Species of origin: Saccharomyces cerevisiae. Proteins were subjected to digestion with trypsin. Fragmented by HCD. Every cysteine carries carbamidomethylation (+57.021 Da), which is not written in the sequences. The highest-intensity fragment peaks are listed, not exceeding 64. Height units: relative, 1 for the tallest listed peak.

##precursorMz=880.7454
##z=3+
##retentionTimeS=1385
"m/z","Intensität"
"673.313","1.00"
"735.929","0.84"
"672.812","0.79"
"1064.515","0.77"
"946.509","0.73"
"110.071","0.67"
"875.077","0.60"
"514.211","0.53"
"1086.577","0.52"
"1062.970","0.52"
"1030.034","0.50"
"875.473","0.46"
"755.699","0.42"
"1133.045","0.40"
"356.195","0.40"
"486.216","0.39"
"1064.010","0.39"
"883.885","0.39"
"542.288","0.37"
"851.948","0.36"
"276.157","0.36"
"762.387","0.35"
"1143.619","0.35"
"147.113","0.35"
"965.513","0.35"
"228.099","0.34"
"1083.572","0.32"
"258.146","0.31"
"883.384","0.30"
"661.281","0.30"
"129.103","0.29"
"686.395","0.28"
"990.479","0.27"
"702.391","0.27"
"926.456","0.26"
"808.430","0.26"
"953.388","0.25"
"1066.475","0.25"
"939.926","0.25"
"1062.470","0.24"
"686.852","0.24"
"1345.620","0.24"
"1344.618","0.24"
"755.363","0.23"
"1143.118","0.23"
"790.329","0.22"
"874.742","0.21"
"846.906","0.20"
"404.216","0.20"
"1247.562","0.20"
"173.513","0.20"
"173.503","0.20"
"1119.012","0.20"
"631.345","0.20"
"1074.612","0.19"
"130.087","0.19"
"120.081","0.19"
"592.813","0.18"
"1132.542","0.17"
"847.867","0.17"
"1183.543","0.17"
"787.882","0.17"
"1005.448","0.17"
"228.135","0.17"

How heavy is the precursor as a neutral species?
The neutral mass is 2639.214 Da, from (m/z − 1.00728) × 3.

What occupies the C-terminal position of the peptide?
The residue is lysine (K).

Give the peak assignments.
y1 = 147.113, y2 = 276.157, y3 = 404.216, y5 = 631.345, y6 = 762.387, y7 = 875.473, y8 = 946.509, y9 = 1083.572, y9^2 = 542.288, y10^2 = 592.813, y12^2 = 686.852, y14^2 = 787.882, y17^2 = 990.479, y18^2 = 1064.010, y19^2 = 1132.542, b5 = 514.211, b6 = 661.281, b7 = 790.329, b8 = 953.388, b9 = 1066.475, b15^2 = 847.867, b16^2 = 883.384, b17^2 = 939.926, b18^2 = 1005.448, b19^2 = 1062.470, b20^2 = 1119.012, b22^2 = 1247.562, y1-H2O = 129.103, y1-NH3 = 130.087, y2-H2O = 258.146, b3-H2O = 228.099, a5 = 486.216, p-H2O^3 = 874.742, p-NH3^3 = 875.077, int NL = 228.135, int NLQ = 356.195, imm H = 110.071, imm F = 120.081, b16^2 M+1 = 883.885, b19^2 M+1 = 1062.970, y18^2 M+1 = 1064.515, y19^2 M+1 = 1133.045

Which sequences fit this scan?
GSTMHFEYISDSTTHALMNLQEK (firm, 99%)

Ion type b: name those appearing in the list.
b5, b6, b7, b8, b9, b15, b16, b17, b18, b19, b20 and b22.

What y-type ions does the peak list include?
y1, y2, y3, y5, y6, y7, y8, y9, y10, y12, y14, y17, y18 and y19.